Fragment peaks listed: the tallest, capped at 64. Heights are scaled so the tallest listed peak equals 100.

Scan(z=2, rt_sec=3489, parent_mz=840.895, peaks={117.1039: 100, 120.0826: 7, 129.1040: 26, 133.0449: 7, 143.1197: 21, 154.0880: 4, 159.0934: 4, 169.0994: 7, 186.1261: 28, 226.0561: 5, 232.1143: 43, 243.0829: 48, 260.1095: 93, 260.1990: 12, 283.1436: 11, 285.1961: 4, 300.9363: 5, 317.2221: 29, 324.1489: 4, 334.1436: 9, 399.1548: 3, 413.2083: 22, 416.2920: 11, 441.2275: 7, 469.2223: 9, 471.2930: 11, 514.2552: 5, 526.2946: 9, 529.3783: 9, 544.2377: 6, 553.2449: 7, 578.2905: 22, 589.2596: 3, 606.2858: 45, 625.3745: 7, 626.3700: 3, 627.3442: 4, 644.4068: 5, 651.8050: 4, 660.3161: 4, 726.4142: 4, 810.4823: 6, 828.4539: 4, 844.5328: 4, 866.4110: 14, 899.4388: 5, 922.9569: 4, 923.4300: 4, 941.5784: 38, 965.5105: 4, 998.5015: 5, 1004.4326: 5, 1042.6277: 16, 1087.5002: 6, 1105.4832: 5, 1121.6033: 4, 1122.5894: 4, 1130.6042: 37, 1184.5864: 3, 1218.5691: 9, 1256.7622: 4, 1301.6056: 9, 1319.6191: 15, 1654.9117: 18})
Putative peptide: FADYWVNFDNVYK
ID confidence: fairly confident, 90%
Modified residues: none; Chemical formula: C82H105N17O22; Monoisotopic mass: 1679.7620 Da; Bond coverage: 4 of 12; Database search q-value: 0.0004; Taxon: Leuconostoc gelidum; Observed mass: 1679.775 Da
Ions assigned:
- 120.0826: F immonium
- 129.1040: y1-H2O
- 159.0934: W immonium
- 334.1436: b3
- 899.4388: y7
- 998.5015: y8
- 1184.5864: y9

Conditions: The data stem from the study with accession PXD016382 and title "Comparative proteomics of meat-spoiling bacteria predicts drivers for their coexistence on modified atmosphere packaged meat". Experimental condition: material: bacterial cells; medium: meat simulation medium; time: exponential growth phase. Proteolysis: trypsin. Tandem mass spectra were obtained on Q Exactive HF-X by means of HCD fragmentation.